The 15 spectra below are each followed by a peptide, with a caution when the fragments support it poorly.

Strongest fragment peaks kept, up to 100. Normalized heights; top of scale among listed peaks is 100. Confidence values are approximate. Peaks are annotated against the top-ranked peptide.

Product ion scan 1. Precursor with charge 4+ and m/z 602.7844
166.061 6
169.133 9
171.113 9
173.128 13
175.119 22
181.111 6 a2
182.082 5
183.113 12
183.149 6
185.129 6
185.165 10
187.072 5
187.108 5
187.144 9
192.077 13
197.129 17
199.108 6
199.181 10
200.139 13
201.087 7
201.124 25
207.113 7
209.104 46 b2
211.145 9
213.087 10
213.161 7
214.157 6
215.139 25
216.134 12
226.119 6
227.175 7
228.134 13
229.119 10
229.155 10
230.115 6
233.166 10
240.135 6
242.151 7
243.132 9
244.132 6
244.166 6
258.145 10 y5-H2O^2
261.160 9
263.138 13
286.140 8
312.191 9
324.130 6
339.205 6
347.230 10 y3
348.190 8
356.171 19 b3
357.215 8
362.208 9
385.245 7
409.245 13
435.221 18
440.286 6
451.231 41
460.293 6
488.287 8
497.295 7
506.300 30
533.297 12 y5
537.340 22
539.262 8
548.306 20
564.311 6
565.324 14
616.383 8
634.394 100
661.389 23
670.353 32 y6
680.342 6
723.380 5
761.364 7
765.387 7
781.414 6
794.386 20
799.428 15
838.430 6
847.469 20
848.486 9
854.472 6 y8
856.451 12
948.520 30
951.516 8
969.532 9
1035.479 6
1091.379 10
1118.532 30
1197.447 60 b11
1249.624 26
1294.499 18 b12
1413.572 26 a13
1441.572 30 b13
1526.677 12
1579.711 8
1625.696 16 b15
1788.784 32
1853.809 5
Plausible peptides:
1) AHFSISNSAEDPFIAIHADSKL + a calcium ion in place of two protons (+37.947 Da) (site open) (tentative)
Observed mass: 2407.108 Da

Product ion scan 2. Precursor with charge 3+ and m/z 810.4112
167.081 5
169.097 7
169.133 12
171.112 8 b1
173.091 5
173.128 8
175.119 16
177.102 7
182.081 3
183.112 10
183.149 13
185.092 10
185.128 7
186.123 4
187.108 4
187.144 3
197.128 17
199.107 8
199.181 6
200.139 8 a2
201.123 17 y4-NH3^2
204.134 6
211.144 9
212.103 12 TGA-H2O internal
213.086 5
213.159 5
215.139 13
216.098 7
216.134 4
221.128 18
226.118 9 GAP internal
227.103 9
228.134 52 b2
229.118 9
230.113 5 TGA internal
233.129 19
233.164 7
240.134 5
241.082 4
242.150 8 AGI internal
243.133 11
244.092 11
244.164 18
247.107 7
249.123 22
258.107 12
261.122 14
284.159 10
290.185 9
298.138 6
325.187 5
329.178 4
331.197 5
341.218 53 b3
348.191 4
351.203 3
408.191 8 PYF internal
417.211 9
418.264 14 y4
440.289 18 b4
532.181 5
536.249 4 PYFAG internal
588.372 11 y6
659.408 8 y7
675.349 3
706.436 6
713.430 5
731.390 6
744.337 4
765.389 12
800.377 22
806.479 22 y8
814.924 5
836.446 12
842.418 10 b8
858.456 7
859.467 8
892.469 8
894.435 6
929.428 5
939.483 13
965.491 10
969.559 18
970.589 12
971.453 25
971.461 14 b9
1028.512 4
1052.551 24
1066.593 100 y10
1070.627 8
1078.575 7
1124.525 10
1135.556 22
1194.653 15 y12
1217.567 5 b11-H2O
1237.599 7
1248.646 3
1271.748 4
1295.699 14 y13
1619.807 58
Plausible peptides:
1) [+57.0215]-IGIVGGC[+57.0215]QEYTGAPYFAGISALK (good)
Monoisotopic mass: 2428.2097 Da; Bond coverage: 13 of 22; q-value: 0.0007; Protein match: ATP-dependent (S)-NAD(P)H-hydrate dehydratase (Naxd, Q9CZ42); Position in protein: 72-94; Observed mass: 2428.212 Da

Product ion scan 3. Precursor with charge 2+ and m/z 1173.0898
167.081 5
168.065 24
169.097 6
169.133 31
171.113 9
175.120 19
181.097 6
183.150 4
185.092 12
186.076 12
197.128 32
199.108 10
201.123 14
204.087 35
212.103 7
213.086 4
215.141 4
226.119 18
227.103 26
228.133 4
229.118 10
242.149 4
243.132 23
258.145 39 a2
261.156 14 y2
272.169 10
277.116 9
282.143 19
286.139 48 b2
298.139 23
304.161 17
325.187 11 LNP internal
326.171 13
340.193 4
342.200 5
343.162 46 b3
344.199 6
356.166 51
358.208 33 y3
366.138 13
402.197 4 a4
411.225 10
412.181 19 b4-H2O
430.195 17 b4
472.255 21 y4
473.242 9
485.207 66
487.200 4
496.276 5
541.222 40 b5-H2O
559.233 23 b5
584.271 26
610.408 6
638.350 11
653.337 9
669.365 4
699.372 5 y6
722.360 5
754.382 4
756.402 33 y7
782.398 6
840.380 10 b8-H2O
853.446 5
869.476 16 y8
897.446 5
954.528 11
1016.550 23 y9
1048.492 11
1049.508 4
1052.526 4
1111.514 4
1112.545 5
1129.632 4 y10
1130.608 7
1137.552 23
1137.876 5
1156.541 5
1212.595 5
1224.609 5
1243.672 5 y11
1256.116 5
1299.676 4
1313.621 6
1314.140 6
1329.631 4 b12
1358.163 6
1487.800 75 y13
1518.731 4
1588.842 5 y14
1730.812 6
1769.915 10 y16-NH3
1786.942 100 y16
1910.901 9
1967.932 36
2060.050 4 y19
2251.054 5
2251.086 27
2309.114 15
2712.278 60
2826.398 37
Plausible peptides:
1) [+57.0215]-VEGSEPTTPFNLFIGNLNPNK (fair)
Observed mass: 2344.165 Da

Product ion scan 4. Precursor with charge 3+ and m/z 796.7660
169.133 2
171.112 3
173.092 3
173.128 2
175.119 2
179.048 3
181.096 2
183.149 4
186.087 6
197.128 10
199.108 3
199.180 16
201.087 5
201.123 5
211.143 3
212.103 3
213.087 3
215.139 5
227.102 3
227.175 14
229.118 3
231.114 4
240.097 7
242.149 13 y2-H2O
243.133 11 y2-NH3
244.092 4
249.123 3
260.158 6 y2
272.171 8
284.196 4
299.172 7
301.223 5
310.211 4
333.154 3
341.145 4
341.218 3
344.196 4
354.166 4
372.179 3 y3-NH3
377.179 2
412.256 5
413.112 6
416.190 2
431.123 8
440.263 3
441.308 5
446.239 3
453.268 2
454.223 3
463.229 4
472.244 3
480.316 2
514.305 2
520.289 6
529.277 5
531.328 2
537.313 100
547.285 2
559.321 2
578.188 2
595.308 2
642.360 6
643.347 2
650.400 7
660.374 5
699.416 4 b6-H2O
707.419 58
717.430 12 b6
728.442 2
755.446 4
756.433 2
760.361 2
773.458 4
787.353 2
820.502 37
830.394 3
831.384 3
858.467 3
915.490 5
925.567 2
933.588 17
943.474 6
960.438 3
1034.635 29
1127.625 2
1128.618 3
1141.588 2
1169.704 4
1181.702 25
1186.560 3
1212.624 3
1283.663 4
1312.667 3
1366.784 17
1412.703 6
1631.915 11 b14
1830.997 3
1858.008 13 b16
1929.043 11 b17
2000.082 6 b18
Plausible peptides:
1) KIQFTVPLLEPHLDPEAAEQI (fair)
Observed mass: 2387.276 Da

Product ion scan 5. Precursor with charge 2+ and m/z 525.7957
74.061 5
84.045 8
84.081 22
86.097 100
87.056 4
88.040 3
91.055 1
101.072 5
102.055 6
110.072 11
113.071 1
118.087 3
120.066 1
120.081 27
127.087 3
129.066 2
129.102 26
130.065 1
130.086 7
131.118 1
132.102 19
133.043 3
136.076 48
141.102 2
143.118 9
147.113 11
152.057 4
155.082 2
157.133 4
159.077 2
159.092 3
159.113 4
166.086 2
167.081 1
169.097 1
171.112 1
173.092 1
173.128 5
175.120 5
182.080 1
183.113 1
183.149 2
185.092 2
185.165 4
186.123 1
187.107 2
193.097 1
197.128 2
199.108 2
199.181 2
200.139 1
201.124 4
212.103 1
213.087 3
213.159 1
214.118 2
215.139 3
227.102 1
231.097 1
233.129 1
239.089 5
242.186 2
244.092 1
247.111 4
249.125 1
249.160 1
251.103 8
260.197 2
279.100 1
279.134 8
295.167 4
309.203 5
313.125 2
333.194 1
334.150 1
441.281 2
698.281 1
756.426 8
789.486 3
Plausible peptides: unidentified
Observed mass: 1049.577 Da

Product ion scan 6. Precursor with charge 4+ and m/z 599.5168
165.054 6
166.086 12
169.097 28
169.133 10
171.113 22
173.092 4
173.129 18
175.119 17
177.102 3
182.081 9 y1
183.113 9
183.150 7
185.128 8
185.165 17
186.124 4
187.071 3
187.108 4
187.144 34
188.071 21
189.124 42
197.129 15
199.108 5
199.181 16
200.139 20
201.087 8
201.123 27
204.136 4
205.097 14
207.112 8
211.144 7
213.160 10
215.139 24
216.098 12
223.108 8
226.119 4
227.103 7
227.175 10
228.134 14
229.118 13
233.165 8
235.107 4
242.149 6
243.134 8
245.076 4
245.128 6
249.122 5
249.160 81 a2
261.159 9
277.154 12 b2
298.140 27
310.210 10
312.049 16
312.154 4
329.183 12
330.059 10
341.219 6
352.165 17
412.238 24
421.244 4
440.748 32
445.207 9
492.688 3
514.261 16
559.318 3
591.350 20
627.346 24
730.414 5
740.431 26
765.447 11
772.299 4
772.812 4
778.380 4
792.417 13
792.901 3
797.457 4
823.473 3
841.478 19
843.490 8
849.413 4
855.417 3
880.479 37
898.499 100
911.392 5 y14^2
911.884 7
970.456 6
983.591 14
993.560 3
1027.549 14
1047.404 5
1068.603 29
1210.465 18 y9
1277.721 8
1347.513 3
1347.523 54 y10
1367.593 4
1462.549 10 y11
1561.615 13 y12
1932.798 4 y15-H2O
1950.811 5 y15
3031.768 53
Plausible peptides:
1) YLPAEFLVDHPEYPFVEEY with a calcium ion in place of two protons (+37.947 Da); the site is not settled (tentative)
Observed mass: 2394.038 Da

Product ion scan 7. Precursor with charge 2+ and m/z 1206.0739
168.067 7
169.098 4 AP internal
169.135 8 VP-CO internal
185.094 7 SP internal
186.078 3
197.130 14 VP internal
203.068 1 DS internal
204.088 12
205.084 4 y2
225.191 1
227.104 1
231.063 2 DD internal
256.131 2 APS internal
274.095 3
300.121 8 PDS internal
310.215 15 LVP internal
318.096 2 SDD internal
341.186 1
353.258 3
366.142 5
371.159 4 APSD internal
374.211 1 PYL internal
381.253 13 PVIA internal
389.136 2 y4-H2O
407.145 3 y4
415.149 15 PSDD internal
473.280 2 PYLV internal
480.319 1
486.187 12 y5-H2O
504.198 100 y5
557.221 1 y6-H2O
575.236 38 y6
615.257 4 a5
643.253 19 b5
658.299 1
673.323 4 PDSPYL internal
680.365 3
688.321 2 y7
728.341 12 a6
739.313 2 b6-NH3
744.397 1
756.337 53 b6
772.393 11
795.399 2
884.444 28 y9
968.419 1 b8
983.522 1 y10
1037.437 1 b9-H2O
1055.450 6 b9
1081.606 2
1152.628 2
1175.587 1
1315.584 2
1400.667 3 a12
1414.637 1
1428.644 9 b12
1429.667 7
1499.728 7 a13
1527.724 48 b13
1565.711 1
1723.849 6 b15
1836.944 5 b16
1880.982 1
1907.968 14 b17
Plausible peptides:
1) FNDEHIPDSPYLVPVIAPSDDA (firm)
Monoisotopic mass: 2410.1329 Da; Bond coverage: 11 of 21; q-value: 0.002; Protein match: Filamin-B (Flnb, Q80X90); Position in protein: 2266-2287; Observed mass: 2410.133 Da

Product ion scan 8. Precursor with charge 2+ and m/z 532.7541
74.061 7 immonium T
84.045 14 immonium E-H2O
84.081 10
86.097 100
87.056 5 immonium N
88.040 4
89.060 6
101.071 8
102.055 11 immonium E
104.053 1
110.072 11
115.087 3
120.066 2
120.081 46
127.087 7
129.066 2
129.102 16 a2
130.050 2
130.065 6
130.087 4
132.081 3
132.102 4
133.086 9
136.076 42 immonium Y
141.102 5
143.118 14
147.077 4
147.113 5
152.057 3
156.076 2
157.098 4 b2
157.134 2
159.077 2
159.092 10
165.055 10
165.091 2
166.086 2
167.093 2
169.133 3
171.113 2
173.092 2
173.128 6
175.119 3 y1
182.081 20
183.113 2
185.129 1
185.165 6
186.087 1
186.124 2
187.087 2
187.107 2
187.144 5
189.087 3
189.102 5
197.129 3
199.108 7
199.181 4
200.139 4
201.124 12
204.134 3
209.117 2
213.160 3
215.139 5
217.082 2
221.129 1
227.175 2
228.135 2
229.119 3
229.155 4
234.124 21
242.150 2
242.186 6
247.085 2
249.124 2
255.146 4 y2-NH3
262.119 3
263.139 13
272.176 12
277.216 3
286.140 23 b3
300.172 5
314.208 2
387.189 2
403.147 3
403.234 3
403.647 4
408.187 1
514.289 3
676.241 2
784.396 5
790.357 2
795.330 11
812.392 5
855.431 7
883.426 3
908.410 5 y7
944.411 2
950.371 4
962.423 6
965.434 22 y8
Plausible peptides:
1) VGENETYPR (tentative)
Observed mass: 1063.494 Da

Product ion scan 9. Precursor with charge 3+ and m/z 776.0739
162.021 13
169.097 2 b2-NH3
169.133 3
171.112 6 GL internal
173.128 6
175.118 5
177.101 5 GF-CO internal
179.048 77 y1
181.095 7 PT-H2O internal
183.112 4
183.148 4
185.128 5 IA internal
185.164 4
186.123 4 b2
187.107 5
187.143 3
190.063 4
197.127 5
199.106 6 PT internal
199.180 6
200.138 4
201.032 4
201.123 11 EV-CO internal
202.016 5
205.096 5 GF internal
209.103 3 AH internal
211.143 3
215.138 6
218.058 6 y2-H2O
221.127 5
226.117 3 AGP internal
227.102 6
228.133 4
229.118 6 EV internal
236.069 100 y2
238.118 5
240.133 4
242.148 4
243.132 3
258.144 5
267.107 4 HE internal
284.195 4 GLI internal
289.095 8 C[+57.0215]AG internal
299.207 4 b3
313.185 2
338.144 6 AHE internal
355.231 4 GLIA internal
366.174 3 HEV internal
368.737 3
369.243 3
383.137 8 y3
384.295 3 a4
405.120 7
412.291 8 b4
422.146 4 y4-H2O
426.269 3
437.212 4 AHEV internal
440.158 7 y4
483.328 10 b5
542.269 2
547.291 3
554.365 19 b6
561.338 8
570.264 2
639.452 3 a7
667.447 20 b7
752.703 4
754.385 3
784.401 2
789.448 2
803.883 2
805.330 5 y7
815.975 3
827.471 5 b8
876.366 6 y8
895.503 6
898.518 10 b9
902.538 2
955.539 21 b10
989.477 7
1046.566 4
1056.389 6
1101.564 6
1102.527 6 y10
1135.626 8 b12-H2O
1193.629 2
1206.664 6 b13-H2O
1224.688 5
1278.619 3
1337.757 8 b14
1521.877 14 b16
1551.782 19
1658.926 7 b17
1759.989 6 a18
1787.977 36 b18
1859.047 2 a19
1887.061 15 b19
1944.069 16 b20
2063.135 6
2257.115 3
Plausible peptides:
1) KGLIAAIC[+57.0215]AGPTALLAHEVGFGC[+57.0215] (firm)
Monoisotopic mass: 2325.1973 Da; Bond coverage: 19 of 22; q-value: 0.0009; Protein match: Parkinson disease protein 7 homolog (Park7, Q99LX0); Position in protein: 99-121; Observed mass: 2325.200 Da

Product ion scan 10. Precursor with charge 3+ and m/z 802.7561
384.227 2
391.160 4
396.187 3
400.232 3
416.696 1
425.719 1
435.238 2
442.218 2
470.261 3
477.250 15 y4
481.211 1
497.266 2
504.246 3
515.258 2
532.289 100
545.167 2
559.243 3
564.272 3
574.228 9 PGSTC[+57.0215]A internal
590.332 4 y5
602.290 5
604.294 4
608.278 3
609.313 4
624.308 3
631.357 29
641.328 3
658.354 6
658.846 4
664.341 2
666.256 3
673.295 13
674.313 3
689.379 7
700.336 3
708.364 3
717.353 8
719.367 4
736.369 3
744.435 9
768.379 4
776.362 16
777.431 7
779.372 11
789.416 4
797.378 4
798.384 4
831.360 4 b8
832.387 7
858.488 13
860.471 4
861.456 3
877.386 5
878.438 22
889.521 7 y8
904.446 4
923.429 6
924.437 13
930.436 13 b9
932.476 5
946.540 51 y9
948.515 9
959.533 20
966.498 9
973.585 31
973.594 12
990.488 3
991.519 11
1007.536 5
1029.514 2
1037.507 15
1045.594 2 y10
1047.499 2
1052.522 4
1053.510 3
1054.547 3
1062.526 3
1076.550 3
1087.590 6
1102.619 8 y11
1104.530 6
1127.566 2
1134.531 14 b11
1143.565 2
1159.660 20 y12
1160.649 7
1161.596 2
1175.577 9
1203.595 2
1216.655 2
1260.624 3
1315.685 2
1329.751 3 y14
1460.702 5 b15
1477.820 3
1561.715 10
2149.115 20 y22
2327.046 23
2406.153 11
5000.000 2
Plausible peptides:
1) [+57.0215]-VTPGSTC[+57.0215]AVFGLGGVGLSVIIGC[+57.0215]K (fair)
Observed mass: 2405.246 Da

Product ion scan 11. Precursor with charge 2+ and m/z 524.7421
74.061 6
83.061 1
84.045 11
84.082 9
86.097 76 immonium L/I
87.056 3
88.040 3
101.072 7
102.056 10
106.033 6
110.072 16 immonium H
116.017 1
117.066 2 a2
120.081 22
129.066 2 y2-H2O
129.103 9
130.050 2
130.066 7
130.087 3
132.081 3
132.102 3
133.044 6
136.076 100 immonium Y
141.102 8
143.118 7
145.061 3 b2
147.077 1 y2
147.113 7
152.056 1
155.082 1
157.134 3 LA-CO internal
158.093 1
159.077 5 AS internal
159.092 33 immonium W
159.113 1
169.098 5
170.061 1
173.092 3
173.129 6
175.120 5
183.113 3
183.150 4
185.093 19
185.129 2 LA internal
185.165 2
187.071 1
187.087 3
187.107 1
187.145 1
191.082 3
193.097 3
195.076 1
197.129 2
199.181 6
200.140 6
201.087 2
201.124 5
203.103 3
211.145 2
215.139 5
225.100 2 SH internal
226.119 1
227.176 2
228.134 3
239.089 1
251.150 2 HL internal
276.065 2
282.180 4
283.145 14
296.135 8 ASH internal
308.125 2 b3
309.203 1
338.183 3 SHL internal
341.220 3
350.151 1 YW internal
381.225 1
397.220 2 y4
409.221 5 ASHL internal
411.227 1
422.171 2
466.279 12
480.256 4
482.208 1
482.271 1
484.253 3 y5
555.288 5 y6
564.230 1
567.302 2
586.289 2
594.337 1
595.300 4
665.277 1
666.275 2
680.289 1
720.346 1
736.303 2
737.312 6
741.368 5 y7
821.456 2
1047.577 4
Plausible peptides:
1) SGYWASHLAG (tentative)
Observed mass: 1047.470 Da

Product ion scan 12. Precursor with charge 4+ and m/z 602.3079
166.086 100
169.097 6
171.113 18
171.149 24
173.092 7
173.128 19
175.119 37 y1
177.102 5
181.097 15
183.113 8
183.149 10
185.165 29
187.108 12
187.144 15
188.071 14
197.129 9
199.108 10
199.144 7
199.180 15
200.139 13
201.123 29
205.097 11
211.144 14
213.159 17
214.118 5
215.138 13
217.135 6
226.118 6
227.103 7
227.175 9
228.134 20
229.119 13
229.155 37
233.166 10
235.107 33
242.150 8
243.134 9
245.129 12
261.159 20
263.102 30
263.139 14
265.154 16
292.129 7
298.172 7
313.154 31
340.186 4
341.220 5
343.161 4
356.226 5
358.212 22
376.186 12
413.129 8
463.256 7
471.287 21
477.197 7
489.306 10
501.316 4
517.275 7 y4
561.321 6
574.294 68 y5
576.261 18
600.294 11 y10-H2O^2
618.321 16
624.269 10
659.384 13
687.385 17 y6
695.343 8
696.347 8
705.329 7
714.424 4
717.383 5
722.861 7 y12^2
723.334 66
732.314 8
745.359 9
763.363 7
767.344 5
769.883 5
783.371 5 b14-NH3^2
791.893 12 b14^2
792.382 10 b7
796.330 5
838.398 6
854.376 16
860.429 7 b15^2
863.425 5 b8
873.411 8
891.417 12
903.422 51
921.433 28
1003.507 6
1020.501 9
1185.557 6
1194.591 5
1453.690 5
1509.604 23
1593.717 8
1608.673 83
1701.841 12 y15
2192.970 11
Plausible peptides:
1) KFDVNTSAVQVLIEHIGNLDR + a calcium ion in place of two protons (+37.947 Da) (site open) (tentative)
Observed mass: 2405.202 Da

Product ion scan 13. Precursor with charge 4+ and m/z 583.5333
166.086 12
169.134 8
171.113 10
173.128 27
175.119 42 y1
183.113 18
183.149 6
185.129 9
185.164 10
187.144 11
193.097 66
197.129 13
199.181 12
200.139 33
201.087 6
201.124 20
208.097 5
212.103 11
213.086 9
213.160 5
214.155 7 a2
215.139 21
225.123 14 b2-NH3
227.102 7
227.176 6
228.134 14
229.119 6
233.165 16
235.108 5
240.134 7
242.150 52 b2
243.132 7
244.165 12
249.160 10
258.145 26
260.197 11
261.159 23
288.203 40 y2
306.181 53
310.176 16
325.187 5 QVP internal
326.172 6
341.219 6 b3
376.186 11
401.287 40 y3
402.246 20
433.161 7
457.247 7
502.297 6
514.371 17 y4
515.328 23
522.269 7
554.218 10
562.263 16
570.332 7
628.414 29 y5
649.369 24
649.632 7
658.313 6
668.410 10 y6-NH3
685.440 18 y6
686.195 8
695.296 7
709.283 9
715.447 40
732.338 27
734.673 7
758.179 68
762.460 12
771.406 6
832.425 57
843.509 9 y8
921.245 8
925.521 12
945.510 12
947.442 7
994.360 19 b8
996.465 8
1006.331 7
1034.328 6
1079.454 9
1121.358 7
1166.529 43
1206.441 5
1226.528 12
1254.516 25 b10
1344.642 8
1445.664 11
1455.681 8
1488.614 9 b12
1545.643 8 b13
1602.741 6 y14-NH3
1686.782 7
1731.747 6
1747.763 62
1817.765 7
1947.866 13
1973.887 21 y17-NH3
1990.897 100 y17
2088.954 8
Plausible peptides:
1) IQVPNC[+57.0215]DEIFYAGTGNLLLR + a calcium ion in place of two protons (+37.947 Da) (site open) (good)
Protein match: Coatomer subunit alpha (Copa, Q8CIE6); Position in protein: 448-467; Observed mass: 2330.104 Da

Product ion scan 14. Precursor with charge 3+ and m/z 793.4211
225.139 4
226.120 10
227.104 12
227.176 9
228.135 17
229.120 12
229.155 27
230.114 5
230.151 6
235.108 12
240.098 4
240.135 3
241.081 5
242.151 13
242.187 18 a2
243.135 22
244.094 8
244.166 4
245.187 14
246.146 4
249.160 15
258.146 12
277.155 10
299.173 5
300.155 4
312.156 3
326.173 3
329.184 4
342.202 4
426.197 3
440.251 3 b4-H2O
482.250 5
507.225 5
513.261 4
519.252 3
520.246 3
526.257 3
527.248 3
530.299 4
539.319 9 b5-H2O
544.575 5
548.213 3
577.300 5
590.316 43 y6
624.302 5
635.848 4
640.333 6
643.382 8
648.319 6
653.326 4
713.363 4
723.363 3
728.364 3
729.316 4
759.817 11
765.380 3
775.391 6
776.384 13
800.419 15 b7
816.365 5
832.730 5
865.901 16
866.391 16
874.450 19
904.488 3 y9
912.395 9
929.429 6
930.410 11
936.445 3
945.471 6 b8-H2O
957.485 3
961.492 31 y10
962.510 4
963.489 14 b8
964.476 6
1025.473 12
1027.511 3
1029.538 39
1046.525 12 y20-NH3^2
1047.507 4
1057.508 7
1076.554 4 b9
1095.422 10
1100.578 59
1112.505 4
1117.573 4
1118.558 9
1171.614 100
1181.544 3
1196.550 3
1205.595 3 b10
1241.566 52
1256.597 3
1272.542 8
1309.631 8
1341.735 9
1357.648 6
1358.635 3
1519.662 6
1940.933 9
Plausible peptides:
1) [+57.0215]-VLTSVDQYLELVGNSLPGTTSK (tentative)
Observed mass: 2377.241 Da

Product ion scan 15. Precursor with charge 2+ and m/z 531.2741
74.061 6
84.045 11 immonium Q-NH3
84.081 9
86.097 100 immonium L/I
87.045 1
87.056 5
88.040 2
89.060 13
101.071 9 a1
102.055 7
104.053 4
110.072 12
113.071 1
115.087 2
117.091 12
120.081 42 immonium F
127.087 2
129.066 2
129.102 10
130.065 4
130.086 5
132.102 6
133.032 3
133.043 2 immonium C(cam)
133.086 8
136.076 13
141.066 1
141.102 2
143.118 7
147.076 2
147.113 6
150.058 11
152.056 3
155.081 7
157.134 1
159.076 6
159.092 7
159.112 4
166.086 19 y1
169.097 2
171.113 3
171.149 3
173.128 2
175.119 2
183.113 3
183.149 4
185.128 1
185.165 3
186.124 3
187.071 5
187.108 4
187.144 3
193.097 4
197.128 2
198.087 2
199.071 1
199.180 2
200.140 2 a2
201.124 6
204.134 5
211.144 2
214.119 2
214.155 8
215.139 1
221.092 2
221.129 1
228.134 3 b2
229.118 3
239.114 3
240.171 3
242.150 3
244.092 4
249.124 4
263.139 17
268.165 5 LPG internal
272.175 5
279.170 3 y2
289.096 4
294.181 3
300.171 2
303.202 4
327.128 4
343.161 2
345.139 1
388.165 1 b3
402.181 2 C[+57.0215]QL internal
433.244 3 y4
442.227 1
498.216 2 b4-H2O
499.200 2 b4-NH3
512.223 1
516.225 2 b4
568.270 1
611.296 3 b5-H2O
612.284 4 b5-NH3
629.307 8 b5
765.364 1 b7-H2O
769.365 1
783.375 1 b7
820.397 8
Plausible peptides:
1) QVC[+57.0215]QLPGLF (fair)
Observed mass: 1060.534 Da

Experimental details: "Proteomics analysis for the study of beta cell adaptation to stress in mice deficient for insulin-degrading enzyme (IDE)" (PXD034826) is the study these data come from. The sample comes from Mus musculus. The sample was digested using trypsin. The peptides were measured on timsTOF. Fragment peaks have been charge-reduced to 1+ wherever their charge could be determined.